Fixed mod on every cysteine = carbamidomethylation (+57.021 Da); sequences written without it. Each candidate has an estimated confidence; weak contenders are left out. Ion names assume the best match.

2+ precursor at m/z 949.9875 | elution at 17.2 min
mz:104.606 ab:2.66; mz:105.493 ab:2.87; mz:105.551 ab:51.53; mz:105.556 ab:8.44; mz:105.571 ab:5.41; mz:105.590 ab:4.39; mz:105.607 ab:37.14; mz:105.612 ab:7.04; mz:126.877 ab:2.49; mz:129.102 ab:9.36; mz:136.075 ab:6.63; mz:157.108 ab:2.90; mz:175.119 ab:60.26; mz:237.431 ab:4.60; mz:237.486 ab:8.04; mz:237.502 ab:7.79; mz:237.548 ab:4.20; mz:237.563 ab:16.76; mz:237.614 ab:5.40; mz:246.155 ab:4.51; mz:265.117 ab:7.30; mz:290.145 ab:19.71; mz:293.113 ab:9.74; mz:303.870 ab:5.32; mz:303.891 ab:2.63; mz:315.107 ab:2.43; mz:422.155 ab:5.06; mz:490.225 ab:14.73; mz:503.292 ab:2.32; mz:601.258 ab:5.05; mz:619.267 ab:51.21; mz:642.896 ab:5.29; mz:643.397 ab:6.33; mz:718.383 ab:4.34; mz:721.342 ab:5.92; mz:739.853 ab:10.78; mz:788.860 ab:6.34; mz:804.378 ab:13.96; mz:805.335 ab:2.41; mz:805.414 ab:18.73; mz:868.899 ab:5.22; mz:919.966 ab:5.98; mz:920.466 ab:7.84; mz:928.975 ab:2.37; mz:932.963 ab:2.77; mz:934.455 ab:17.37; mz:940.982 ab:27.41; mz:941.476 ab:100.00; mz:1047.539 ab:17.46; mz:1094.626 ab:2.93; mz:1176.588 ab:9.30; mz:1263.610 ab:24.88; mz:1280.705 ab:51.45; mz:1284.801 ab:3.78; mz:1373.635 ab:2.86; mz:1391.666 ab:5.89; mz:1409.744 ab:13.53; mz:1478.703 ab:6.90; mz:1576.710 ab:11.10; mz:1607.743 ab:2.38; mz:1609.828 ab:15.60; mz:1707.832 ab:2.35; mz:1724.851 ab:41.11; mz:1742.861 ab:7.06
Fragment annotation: 175.119 y1 +R, 290.145 y2 +D, 490.225 y4 +AE, 619.267 y5 +E, 805.335 y7 +AD, 1373.635 y12, 1742.861 y15 +KIQ, 1280.705 b11, 1409.744 b12 +E, 1609.828 b14 +AE, 805.414 b14 2+, 1724.851 b15 +D, 157.108 y1-H2O, 601.258 y5-H2O, 1707.832 b15-NH3, 940.982 precursor-H2O 2+, 941.476 precursor-NH3 2+
First choice: RKIQALQQQADEAEDR
Probability correct: 90%
PTMs: none
Elemental formula: C77H131N27O29
Calculated mass: 1897.9606 Da
Precursor mass error: -0.1 ppm
Backbone bonds with an ion: 7 of 15
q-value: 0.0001
Taxon: Homo sapiens
Observed mass: 1897.960 Da
Looks chimeric with: YEESQSELESSQKEAR, 2+, precursor 950.43. Ions: 246.155 y2, 293.113 b2, 422.155 b3, 503.292 y4, 718.383 y6, 934.455 y8, 1047.539 y9, 1176.588 y10, 1263.610 y11, 1391.666 y12, 1478.703 y13, 1607.743 y14

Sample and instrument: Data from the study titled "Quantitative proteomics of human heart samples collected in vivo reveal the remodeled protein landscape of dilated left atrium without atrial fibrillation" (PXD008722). The sample under study is from Homo sapiens. Experimental condition: material: right atrium biopsy; clinical group: mitral valve regurgitation; fraction: 4. Peptides were produced with trypsin as the protease. Instrument: Q Exactive, HCD.